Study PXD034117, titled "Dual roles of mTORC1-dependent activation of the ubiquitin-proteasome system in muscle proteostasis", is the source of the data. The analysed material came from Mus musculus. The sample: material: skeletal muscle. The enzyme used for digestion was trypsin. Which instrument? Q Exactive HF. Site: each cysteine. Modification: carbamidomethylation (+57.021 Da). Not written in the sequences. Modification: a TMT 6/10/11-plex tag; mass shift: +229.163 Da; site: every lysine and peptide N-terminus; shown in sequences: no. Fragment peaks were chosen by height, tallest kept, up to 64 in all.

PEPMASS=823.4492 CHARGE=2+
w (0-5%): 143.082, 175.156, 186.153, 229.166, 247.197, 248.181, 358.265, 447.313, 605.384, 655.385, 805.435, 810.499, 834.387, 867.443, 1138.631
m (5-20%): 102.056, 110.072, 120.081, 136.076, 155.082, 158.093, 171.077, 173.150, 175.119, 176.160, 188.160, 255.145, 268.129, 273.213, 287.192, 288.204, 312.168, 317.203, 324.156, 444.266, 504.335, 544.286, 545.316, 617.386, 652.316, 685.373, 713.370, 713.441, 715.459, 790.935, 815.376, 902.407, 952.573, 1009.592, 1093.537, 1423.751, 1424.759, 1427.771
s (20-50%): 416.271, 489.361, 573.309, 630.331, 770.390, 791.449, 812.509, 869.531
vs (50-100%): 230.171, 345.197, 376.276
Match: DVEGM[+15.9949]GPPEIK (confident, 99%)
Modifications: oxidation on M5
Molecular formula: C66[13C]8H122N14[15N]2O23S
Precursor mass error: +2.4 ppm
Explained intensity: 67%
Protein match: Ryanodine receptor 1 (Ryr1, E9PZQ0)
Position in protein: 331-341
Protein's organism: Mus musculus
Observed mass: 1644.884 Da
Stretches of unproven order: P8-E9
Peak labels:
  102.056 imm. E
  230.171 intact tag
  317.203 a1
  324.156 internal PPE
  345.197 b1
  358.265 y1-18
  376.276 y1
  416.271 a2
  444.266 b2
  489.361 y2
  545.316 a3
  573.309 b3
  630.331 b4
  713.370 b5-64
  715.459 y4
  770.390 b6-64
  791.449 precursor-64(2+)
  812.509 y5
  834.387 b6
  867.443 b7-64
  869.531 y6
  952.573 y7-64
  1009.592 y8-64
  1093.537 b9-64
  1138.631 y9-64